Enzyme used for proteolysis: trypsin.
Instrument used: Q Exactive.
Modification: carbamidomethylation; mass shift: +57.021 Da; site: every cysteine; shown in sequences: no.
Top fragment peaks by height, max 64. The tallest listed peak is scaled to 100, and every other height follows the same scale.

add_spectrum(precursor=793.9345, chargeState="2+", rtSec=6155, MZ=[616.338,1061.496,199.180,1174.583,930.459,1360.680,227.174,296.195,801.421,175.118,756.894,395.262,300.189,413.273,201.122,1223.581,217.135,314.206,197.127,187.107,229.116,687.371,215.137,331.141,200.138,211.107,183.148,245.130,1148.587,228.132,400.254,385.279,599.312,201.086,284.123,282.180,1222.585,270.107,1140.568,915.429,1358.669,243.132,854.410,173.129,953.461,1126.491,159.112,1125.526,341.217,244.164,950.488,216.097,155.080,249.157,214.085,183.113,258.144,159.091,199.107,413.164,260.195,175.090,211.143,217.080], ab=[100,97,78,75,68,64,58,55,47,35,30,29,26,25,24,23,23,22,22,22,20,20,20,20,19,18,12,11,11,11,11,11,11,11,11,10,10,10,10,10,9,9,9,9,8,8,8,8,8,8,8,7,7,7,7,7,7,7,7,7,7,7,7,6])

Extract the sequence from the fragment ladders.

Precursor neutral mass is 1585.854 Da (m/z 793.9345, charge state 2+).

With water plus a proton (19.018) as the starting point, the y ladder from the C-terminus reads:
y1 175.118: +156.100 = R
y(n) 616.338: +441.220 = an unassigned stretch
y(n) 687.371: +71.033 = A
y(n) 801.421: +114.050 = N
y(n) 930.459: +129.038 = E
y(n) 1061.496: +131.037 = M
y(n) 1174.583: +113.087 = L/I
y(n) 1360.680: +186.097 = a gap (could be W, or S + V, in either order)
Taking the last y ion from MH+ leaves 226.18 = maybe L/I + L/I

The b ions, taken from the N-terminus, build up from a proton (1.007):
b2 227.174: +226.167 = maybe L/I + L/I
b3 314.206: +87.032 = S
b4 413.273: +99.067 = V

Partial sequence: <226.167>SVLMENA<441.220>R. Leu and Ile weigh the same, so both are written L.

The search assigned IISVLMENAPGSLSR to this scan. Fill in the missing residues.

- II: calculated 226.168, observed 226.167
- PGSLS: calculated 441.222, observed 441.220
Total: 1585.850 Da calculated, 1585.854 Da from the precursor.

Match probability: 0.99
Ion assignments: 616.34 -> y6 | 1061.50 -> y10 | 199.18 -> a2 | 1174.58 -> y11 | 930.46 -> y9 | 1360.68 -> y13 | 227.17 -> b2 | 296.20 -> b3-H2O | 801.42 -> y8 | 175.12 -> y1 | 395.26 -> b4-H2O | 300.19 -> ISV internal | 413.27 -> b4 | 201.12 -> IS internal | 217.14 -> LM-CO internal | 314.21 -> b3 | 187.11 -> SV internal | 687.37 -> y7 | 245.13 -> LM internal | 385.28 -> a4 | 599.31 -> y6-NH3 | 282.18 -> ISV-H2O internal | 173.13 -> IS-CO internal | 159.11 -> SV-CO internal | 155.08 -> PG internal | 183.11 -> IS-H2O internal | 258.14 -> GSL internal